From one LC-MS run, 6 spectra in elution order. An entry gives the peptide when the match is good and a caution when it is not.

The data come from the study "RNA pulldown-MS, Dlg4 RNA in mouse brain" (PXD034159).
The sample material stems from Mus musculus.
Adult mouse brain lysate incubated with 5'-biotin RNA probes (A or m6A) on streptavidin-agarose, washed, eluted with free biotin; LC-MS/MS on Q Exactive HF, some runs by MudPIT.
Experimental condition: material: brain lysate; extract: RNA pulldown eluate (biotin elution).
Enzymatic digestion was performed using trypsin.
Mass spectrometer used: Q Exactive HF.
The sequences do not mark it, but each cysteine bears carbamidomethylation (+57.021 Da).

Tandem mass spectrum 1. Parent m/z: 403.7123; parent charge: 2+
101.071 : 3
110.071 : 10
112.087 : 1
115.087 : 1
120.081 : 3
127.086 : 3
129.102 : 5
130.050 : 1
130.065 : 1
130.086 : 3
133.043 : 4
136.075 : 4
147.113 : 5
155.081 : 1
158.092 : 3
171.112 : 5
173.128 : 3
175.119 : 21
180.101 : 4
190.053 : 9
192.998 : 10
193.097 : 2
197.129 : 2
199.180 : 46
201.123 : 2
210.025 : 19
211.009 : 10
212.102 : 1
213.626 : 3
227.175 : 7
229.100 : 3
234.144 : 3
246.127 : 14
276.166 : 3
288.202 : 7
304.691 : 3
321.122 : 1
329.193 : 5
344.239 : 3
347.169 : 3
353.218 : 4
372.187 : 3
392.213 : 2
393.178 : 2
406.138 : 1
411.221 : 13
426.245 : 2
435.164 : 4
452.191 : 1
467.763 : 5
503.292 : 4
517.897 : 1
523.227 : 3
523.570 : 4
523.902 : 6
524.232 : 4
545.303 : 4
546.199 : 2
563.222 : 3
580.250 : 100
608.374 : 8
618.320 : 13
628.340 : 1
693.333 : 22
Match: IIGANM(+31.99)R
Assignment confidence: probable, 90%
Also possible: -
Theoretical neutral mass: 805.4116 Da
Precursor error: -2.0 ppm
Bond coverage: 5 of 6
Peaks accounted for: imm R-NH3 112.087 | y1-NH3 158.092 | int(IG) 171.112 | y1 175.119 | a2 199.180 | b2 227.175 | y2-NH3 321.122 | y6(2+) 347.169 | int(GANM(+31.99)) 406.138 | y3-NH3 435.164 | y3 452.191 | y4 523.227 | y5-NH3 563.222 | y5 580.250 | y6 693.333

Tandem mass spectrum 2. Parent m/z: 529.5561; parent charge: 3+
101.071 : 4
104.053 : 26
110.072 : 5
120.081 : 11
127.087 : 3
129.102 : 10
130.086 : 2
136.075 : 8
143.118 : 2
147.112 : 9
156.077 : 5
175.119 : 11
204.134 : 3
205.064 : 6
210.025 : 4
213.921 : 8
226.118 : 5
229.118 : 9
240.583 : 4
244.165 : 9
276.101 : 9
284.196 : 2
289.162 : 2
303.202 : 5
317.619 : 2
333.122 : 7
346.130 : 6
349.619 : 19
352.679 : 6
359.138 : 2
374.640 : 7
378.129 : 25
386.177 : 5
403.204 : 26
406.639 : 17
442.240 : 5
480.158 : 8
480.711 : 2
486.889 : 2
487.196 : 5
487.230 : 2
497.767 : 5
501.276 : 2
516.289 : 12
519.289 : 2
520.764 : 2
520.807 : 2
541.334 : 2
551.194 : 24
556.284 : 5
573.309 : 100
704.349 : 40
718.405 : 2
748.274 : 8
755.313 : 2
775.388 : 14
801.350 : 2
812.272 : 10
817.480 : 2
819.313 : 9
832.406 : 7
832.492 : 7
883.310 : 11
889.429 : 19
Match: M(+31.99)GQMAM(+15.99)GGAMGINNR
Assignment confidence: uncertain, 50%
Also possible: MGQM(+31.99)AM(+15.99)GGAMGINNR (outside chance, 30%); M(+15.99)GQM(+31.99)AMGGAMGINNR (outside chance, 10%)
Localization is not certain.
Peaks accounted for (first sequence): imm Q 101.071 | imm M 104.053 | y1 175.119 | int(M(+15.99)G) 205.064 | int(AM(+15.99)G) 276.101 | y2 289.162 | int(AM(+15.99)GG) 333.122 | y6(2+) 352.679 | y3-NH3 386.177 | y3 403.204 | b4 480.158 | y4 516.289 | b5 551.194 | y5-NH3 556.284 | y5 573.309 | y6 704.349 | b8-CH4SO 748.274 | y7 775.388 | b8 812.272 | b9-CH4SO 819.313 | y8 832.406 | b9 883.310 | y9 889.429

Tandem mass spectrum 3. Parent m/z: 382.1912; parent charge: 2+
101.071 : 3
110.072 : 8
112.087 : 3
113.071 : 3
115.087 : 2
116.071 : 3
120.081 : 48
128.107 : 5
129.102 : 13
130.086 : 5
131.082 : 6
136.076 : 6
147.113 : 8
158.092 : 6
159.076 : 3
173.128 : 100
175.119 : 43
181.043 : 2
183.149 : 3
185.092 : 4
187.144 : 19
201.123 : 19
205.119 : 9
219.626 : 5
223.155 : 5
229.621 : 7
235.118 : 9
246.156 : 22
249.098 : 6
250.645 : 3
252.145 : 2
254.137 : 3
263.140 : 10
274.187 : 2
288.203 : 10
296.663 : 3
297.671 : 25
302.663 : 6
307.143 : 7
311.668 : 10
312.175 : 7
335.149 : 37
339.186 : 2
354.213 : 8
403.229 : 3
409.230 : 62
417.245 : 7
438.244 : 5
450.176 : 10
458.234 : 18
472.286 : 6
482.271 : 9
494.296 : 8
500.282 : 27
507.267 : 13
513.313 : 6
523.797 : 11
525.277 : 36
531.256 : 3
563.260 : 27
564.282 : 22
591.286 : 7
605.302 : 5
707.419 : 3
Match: GTFPDAR
Assignment confidence: uncertain, 45%
Also possible: -
Peaks accounted for: imm R-NH3 112.087 | imm F 120.081 | a2 131.082 | y1-NH3 158.092 | b2 159.076 | y1 175.119 | y4(2+) 229.621 | y2 246.156 | y4 458.234 | y5 605.302

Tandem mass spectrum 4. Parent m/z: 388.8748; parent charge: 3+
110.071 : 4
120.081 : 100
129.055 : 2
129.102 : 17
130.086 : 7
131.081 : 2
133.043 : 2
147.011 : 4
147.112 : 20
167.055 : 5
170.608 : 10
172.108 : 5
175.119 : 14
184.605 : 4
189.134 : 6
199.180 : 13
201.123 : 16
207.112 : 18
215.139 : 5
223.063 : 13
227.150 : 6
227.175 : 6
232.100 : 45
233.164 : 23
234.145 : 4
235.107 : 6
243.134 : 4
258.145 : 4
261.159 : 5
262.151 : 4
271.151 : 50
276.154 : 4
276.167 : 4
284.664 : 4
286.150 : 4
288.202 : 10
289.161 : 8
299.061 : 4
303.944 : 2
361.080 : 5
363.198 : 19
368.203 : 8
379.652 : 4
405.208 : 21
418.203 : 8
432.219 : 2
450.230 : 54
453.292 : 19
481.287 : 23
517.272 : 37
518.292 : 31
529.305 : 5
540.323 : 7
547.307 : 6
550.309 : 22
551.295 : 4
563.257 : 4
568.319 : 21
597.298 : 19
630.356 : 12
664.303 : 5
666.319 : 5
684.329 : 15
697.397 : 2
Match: RGGPISFSSSR(+14.02)
Assignment confidence: probable, 90%
Also possible: -
Theoretical neutral mass: 1163.6047 Da
Precursor error: -1.8 ppm
Bond coverage: 8 of 10
Peaks accounted for: imm F 120.081 | y1-NH3 172.108 | b4(2+) 184.605 | y1 189.134 | int(IS) 201.123 | int(SF-CO) 207.112 | int(SF) 235.107 | b3 271.151 | y2 276.167 | b6(2+) 284.664 | y3 363.198 | b4 368.203 | y4-H2O 432.219 | y4 450.230 | a5 453.292 | b5 481.287 | a6 540.323 | b6-H2O 550.309 | b6-NH3 551.295 | b6 568.319 | y5 597.298 | y6-H2O 666.319 | y6 684.329

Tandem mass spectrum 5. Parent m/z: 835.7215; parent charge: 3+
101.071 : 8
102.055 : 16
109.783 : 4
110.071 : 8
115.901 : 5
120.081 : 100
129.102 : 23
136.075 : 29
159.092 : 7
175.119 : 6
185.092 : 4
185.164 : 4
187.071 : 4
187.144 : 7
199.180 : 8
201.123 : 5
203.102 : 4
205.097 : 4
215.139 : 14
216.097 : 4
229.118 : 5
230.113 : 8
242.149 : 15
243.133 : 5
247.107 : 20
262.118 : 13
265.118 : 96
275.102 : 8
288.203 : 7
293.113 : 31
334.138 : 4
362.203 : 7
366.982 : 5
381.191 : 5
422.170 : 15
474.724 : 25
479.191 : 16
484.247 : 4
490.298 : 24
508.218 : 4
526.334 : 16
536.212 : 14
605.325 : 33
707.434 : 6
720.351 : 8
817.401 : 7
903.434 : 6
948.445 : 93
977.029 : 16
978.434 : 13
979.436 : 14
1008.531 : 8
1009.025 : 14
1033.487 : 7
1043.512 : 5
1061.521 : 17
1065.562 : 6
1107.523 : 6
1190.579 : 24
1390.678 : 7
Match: EYFGGFGEVESIELPMDN(+0.98)KTNK
Assignment confidence: probable, 90%
Also possible: -
Theoretical neutral mass: 2504.1417 Da
Precursor error: +0.4 ppm
Bond coverage: 10 of 21
Peaks accounted for: a1 102.055 | imm F 120.081 | y1-H2O 129.102 | imm Y 136.075 | int(GE) 187.071 | int(SI) 201.123 | int(FG) 205.097 | int(IE-CO) 215.139 | int(TN) 216.097 | int(EV) 229.118 | int(IE) 243.133 | int(FGG) 262.118 | a2 265.118 | b2-H2O 275.102 | b2 293.113 | int(FGE) 334.138 | y3 362.203 | b3-H2O 422.170 | y8(2+) 474.724 | b4-H2O 479.191 | y4 490.298 | b5-H2O 536.212 | y5 605.325 | y6 720.351 | y8 948.445 | y19(2+) 1033.487 | y9-H2O 1043.512 | y9 1061.521 | y10 1190.579 | y12 1390.678

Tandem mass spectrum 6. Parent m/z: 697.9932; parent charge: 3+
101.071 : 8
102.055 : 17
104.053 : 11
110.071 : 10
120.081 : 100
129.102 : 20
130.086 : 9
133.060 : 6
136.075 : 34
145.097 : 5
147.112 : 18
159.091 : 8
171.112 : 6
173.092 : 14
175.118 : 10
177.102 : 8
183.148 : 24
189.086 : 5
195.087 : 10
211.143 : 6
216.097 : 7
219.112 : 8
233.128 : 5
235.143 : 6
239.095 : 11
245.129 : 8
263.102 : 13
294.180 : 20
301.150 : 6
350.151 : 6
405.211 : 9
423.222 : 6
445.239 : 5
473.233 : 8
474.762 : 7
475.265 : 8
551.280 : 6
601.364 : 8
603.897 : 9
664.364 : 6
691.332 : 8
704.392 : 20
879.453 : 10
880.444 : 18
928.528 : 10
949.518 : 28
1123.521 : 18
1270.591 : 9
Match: ATSNVFAMFDQ(+0.98)SQIQEFK
Assignment confidence: uncertain, 50%
Also possible: ATSNVFAMFDQSQ(+0.98)IQEFK (uncertain, 45%)
Localization is not certain.
Peaks accounted for (first sequence): imm Q 101.071 | imm E 102.055 | imm M 104.053 | imm F 120.081 | y1-H2O 129.102 | y1-NH3 130.086 | a2 145.097 | y1 147.112 | b2 173.092 | int(TS) 189.086 | int(SQ) 216.097 | int(FA) 219.112 | int(FD) 263.102 | y2 294.180 | int(SNV) 301.150 | int(FAM) 350.151 | y3-H2O 405.211 | y3 423.222 | a5 445.239 | b5 473.233 | y4 551.280 | y5 664.364 | b7 691.332 | y7 879.453 | y9 1123.521 | y10 1270.591